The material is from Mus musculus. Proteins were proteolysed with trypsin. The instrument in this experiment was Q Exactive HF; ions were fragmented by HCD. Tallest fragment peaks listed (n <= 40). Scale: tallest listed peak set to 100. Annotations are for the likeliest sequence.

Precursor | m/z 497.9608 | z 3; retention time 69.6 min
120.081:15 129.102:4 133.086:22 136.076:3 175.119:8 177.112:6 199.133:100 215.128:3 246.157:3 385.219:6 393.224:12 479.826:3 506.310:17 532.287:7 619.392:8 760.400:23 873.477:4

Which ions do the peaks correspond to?
- y1 +R, 175.119
- y2 +A, 246.157
- y3 +F, 393.224
- y4 +L, 506.310
- y5 +L, 619.392
- b3 +RLD, 385.219
- b4 +F, 532.287
- b6 +LD, 760.400
- b7 +I, 873.477
- imm. F, 120.081

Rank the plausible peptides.
RLDFLDILLFAR, 99%

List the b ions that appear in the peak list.
b3, b4, b6 and b7.

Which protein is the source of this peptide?
Cytochrome P450 4A10 (Cyp4a10, O88833), residues 287 to 298; the same sequence is also encoded elsewhere (other genes: 4).